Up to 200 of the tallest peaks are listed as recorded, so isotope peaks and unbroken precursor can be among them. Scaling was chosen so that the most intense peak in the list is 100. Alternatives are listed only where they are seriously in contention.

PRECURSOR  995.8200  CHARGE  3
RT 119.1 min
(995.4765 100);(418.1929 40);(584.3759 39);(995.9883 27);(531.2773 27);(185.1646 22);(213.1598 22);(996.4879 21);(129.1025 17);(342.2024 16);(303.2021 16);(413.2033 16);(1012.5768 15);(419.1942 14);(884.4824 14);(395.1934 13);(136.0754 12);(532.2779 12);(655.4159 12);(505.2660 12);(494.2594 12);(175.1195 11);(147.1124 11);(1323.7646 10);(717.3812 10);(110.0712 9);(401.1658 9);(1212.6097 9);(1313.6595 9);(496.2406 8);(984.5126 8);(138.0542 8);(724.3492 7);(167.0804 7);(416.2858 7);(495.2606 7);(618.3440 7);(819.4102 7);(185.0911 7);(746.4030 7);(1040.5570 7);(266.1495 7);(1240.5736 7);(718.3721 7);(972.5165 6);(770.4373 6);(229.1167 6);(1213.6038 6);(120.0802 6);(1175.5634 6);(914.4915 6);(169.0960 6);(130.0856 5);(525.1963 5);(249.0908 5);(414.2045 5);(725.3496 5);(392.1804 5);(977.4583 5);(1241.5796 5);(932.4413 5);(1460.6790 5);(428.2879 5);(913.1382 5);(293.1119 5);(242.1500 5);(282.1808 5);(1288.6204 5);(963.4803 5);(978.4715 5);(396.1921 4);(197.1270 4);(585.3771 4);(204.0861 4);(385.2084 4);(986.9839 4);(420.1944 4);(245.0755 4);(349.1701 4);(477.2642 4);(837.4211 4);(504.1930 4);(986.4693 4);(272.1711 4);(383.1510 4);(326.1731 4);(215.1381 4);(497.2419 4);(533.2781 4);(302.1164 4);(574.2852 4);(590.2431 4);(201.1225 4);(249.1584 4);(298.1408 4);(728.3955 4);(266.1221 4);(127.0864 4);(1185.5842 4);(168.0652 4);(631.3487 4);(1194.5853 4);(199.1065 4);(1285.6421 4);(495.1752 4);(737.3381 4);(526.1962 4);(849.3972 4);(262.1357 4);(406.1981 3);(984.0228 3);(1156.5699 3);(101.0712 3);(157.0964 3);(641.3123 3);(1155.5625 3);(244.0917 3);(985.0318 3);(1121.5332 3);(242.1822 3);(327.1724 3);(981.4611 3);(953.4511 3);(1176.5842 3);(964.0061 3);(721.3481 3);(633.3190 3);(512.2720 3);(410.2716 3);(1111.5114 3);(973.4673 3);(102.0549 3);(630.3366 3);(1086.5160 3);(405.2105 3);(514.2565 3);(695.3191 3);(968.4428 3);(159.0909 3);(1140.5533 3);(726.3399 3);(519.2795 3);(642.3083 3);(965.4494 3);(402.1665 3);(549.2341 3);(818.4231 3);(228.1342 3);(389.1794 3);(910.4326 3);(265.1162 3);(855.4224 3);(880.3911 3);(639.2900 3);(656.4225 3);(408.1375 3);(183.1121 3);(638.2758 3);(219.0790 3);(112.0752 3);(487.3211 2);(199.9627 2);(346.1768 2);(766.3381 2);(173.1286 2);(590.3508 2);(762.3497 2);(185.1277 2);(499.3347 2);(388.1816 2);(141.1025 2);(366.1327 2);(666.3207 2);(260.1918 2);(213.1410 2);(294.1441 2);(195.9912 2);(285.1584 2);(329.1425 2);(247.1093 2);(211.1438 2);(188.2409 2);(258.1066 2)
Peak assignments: 101.07 -> imm. Q, 102.05 -> imm. E, 129.10 -> y1-18, 130.09 -> y1-17, 136.08 -> imm. Y, 147.11 -> y1, 185.16 -> a2, 213.16 -> b2, 282.18 -> int(PAL), 303.20 -> y2, 329.14 -> int(VND), 342.20 -> b3, 392.18 -> int(VEY), 405.21 -> int(YLQ), 406.20 -> int(EYL), 408.14 -> int(YDE), 416.29 -> y3, 487.32 -> y4, 505.27 -> b4, 512.27 -> y10-17(2+), 584.38 -> y5, 585.38 -> y5 iso1, 590.35 -> a5, 618.34 -> b5, 655.42 -> y6, 656.42 -> y6 iso1, 728.40 -> b6-18, 746.40 -> b6, 770.44 -> y7, 884.48 -> y8, 986.47 -> y19-18(2+), 1040.56 -> y10, 1111.51 -> b9, 1175.56 -> y22-18(2+), 1212.61 -> y12, 1213.60 -> y12 iso1, 1240.57 -> b10, 1241.58 -> b10 iso1, 1313.66 -> y13, 1460.68 -> y14
Sequences that fit: {"IVEYLQSYDEITAM(+15.99)TGDGVNDAPALK(+27.99)K": "90%"}
Formula: C130H205N31O47S
Theoretical neutral mass: 2984.4325 Da
Explained intensity: 29%
Organism: Mus musculus

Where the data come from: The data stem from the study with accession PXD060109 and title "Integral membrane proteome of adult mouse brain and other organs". The biological source of the sample is Mus musculus. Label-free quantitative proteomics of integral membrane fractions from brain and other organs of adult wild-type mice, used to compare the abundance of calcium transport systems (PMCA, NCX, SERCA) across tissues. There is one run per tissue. Sample details: genotype: wild type; material: skeletal muscle; extract: integral membrane fraction (carbonate-extracted); time: adult. The sample was digested using trypsin.